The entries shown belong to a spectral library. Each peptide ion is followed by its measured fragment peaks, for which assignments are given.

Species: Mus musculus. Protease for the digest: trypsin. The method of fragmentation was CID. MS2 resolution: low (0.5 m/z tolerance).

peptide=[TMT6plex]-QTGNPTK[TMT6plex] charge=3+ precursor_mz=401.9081
- Mz 647.12; y 1
- Mz 646.15; y 2
- Mz 645.19; y 2
- Mz 644.17; y 1
- Mz 630.10; y 4; label b4
- Mz 628.15; y 2
- Mz 574.13; y 1
- Mz 557.12; y 1
- Mz 414.67; y 2
- Mz 397.32; y 2
- Mz 395.95; y 100; label parent-H2O^3
- Mz 394.76; y 1
- Mz 392.98; y 3
- Mz 390.31; y 2
- Mz 384.12; y 1
- Mz 380.99; y 1
- Mz 376.23; y 1
- Mz 375.20; y 2
- Mz 344.71; y 1
- Mz 315.69; y 1
- Mz 287.71; y 10; label y3^2
- Mz 175.11; y 1
Reliability: 0.90